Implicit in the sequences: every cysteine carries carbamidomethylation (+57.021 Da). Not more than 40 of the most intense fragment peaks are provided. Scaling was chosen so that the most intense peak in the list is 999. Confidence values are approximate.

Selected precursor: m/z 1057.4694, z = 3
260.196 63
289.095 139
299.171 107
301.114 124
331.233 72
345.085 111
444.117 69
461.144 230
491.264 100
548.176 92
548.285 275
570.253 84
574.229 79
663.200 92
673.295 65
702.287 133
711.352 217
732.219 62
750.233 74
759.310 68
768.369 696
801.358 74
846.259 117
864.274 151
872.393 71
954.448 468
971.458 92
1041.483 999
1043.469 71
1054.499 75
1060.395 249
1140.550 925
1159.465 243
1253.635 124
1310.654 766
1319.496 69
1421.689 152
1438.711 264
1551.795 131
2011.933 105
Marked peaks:
| m/z | ion |
|---|---|
| 260.196 | y_2 +LK |
| 331.233 | y_3 +A |
| 491.264 | y_4 +C |
| 548.285 | y_5 +G |
| 711.352 | y_6 +Y |
| 768.369 | y_7 +G |
| 954.448 | y_8 +W |
| 1041.483 | y_9 +S |
| 1140.550 | y_10 +V |
| 1253.635 | y_11 +I |
| 1310.654 | y_12 +G |
| 1438.711 | y_13 +Q |
| 1551.795 | y_14 +L |
| 2011.933 | y_18 |
| 548.176 | b_5 |
| 663.200 | b_6 +D |
| 750.233 | b_7 +S |
| 864.274 | b_9 +GG |
| 1060.395 | b_11 +PV |
| 1159.465 | b_12 +V |
| 1319.496 | b_13 +C |
| 1421.689 | y_13-NH3 |
| 345.085 | b_3-H2O |
| 732.219 | b_7-H2O |
| 846.259 | b_9-H2O |
| 289.095 | int. CQ |
| 299.171 | int. GQL |
| 301.114 | int. QGD |
| 461.144 | int. CQGD |
Top hit: DSCQGDSGGPVVCN[Deamidated]GQLQGIVSWGYGCALK (good, 90%); DSCQGDSGGPVVCNGQ[Deamidated]LQGIVSWGYGCALK (speculative, 5%)
These differ only in where the modification sits.
Mods: deamidation on N14; Molecular formula: C132H204N38O47S3; Monoisotopic mass: 3169.3903 Da; Precursor mass error: -1.2 ppm; Explained intensity: 89%; Cleavages seen: 20 of 29; Measured neutral mass: 3169.386 Da

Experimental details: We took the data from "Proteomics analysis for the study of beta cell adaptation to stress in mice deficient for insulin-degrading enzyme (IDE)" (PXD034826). The sample derives from Mus musculus. Sample details: strain: NOD; material: pancreatic islets. The peptides come from proteins digested with trypsin. Analysis was carried out on timsTOF. Where isotope peaks gave a fragment's charge, it was converted to its singly charged m/z.